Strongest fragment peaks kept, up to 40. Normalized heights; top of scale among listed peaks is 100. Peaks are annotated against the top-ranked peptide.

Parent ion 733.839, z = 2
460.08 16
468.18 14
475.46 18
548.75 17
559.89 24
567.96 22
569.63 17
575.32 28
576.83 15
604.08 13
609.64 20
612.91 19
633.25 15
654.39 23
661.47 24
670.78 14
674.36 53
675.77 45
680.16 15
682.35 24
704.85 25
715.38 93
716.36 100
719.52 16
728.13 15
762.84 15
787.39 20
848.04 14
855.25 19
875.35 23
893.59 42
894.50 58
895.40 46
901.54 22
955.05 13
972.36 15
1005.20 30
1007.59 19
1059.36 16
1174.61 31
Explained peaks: y5 = 575.32 | y6 = 674.36 | y7 = 787.39 | y8 = 901.54 | y11 = 1174.61 | b6 = 680.16 | b9 = 1007.59 | b8-NH3 = 875.35
Proposed sequence: YEDSANLVDDGIR
Confidence: secure, 99%
Theoretical neutral mass: 1465.6685 Da
Explained intensity: 20%
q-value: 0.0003
Neutral mass: 1465.663 Da

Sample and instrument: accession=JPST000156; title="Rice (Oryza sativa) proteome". The sample under study is from Oryza sativa. Tryptic digests of cultured rice cell proteins, optionally fractionated by SCX or IEF; nanoLC-MS/MS on an LTQ Orbitrap hybrid ion trap-orbitrap. Sample conditions: material: undifferentiated cultured cells; extract: tryptic digest; fraction: IEF fraction 1. Proteolysis was carried out with trypsin. Spectra were acquired on LTQ Orbitrap. Low-resolution MS/MS; allow 0.5 m/z on fragment masses.